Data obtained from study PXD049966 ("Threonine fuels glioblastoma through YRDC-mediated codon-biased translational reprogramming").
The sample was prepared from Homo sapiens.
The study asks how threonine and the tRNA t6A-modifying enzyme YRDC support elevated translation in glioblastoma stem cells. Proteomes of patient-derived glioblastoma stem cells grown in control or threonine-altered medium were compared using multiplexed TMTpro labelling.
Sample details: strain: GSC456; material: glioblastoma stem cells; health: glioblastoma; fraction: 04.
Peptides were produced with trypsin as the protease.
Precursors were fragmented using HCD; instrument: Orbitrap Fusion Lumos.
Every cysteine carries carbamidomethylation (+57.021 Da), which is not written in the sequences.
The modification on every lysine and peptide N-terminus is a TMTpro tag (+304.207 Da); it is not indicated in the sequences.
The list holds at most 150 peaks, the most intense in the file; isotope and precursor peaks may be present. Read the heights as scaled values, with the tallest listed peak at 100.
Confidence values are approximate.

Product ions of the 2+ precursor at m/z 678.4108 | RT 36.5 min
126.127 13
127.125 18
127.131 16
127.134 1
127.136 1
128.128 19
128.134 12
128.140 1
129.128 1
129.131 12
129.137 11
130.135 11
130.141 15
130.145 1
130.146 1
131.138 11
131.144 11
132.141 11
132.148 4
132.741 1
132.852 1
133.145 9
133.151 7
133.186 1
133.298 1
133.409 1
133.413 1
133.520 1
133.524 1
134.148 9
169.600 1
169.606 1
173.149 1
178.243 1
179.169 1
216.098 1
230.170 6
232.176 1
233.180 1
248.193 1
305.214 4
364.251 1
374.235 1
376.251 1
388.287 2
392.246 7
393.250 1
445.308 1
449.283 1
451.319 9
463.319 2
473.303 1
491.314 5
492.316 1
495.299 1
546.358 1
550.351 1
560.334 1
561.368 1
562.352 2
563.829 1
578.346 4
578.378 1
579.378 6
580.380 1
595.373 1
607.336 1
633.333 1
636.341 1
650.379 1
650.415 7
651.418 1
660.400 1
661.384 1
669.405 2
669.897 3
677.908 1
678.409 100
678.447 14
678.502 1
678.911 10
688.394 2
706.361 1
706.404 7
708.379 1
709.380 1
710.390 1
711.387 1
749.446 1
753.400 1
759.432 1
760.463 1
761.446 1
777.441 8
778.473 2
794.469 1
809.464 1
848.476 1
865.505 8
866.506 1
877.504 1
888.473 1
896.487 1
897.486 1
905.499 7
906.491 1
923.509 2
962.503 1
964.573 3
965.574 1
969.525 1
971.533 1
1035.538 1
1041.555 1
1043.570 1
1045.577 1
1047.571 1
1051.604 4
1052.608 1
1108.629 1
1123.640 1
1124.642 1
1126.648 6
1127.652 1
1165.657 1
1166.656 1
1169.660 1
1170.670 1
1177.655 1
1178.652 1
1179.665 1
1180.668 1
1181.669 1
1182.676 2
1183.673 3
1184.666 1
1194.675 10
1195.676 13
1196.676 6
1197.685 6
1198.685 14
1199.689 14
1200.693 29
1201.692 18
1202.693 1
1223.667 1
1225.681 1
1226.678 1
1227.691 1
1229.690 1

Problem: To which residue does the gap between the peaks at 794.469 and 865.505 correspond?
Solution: Peak-to-peak difference 71.036; matches alanine (A), residue mass 71.037.

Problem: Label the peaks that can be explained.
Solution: 451.319 -> y1 +K; 579.378 -> y3 +AG; 794.469 -> y6 +ASG; 865.505 -> y7 +A; 964.573 -> y8 +V; 392.246 -> b1 +S; 491.314 -> b2 +V; 562.352 -> b3 +A; 777.441 -> b6 +ASG; 848.476 -> b7 +A; 905.499 -> b8 +G; 561.368 -> y3-H2O; 706.404 -> y5-NH3; 473.303 -> b2-H2O; 759.432 -> b6-H2O; 364.251 -> a1; 463.319 -> a2; 749.446 -> a6; 877.504 -> a8; 669.405 -> prec-H2O++; 669.897 -> prec-NH3++; 678.409 -> prec++; 216.098 -> int(ASG); 305.214 -> tag ion; 126.127 -> tag reporter; 127.125 -> tag reporter; 127.131 -> tag reporter; 127.134 -> tag reporter; 127.136 -> tag reporter; 128.128 -> tag reporter; 128.134 -> tag reporter; 128.140 -> tag reporter; 129.128 -> tag reporter; 129.131 -> tag reporter; 129.137 -> tag reporter; 130.135 -> tag reporter; 130.141 -> tag reporter; 130.145 -> tag reporter; 130.146 -> tag reporter; 131.138 -> tag reporter; 131.144 -> tag reporter; 132.141 -> tag reporter; 132.148 -> tag reporter; 133.145 -> tag reporter; 133.151 -> tag reporter; 134.148 -> tag reporter; 393.250 -> b1 M+1; 492.316 -> b2 M+1; 580.380 -> y3 M+1; 678.911 -> prec++ M+1; 866.506 -> y7 M+1; 965.574 -> y8 M+1

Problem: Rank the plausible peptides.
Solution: SVAASGAGK
Probability correct: 98%